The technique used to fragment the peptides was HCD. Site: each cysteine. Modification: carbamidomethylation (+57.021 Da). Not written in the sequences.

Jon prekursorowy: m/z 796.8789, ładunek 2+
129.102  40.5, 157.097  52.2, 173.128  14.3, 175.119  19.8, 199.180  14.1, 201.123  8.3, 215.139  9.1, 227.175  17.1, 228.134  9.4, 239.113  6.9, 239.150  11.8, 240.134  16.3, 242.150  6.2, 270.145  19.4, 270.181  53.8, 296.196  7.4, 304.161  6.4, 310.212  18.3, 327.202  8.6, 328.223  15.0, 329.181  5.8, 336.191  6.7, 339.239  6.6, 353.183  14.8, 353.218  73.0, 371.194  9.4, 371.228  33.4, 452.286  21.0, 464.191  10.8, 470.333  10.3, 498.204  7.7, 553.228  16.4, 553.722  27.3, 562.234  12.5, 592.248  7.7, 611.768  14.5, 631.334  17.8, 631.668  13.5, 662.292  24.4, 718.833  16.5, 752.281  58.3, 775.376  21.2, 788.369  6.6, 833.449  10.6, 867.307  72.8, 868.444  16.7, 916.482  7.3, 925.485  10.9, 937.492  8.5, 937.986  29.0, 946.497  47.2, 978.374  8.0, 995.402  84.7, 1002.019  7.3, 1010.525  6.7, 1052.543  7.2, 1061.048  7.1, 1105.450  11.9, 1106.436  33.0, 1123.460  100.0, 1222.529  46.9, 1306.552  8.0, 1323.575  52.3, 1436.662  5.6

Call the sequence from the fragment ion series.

Since the precursor at m/z 796.8789 has charge 2+, its neutral mass is 1591.743 Da.

In the y series, reading runs from the C-terminus and begins at water plus a proton (19.018):
y1 175.119: +156.101 = R
y2 304.161: +129.042 = E
y3 464.191: +160.030 = C(+57.02)
y4 592.248: +128.057 = Q
y5 752.281: +160.033 = C(+57.02)
y6 867.307: +115.026 = D
y7 995.402: +128.095 = K
y8 1123.460: +128.058 = Q
y9 1222.529: +99.069 = V
y10 1323.575: +101.046 = T
y11 1436.662: +113.087 = L/I
How far from the last y ion to MH+? 156.09 = a gap that may be R, or G + V (this step gives no order)

Stepping through the b ions from the N-terminus, beginning from a proton (1.007):
b? 157.097: +156.090 = a gap that may be R, or G + V (this step gives no order)
b? 270.181: +113.084 = L/I
b? 371.228: +101.047 = T

Result: {156.090}LTVQKDCQCER, incomplete where a mass is shown. Leu and Ile weigh the same, so both are written L.

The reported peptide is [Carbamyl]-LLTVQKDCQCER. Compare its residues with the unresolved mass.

[Carbamyl]-L weighs 156.090, for the gap of 156.090.
Whole peptide: calculated 1591.745 Da, measured 1591.743.

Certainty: firm
Peak assignments:
1123.460 → y8
995.402 → y7
353.218 → b3-H2O
867.307 → y6
752.281 → y5
270.181 → b2
1323.575 → y10
157.097 → b1
1222.529 → y9
129.102 → a1
371.228 → b3
1106.436 → y8-NH3
553.722 → y8-NH3²⁺
662.292 → y10²⁺
452.286 → b4-H2O
175.119 → y1
718.833 → y11²⁺
553.228 → y8-H2O²⁺
611.768 → y9²⁺
173.128 → int. TV-CO
562.234 → y8²⁺
1105.450 → y8-H2O
464.191 → y3
228.134 → int. VQ
215.139 → int. LT
201.123 → int. TV
1306.552 → y10-NH3
978.374 → y7-NH3
498.204 → y7²⁺
592.248 → y4
788.369 → precursor-NH3²⁺
304.161 → y2
329.181 → int. TVQ
1436.662 → y11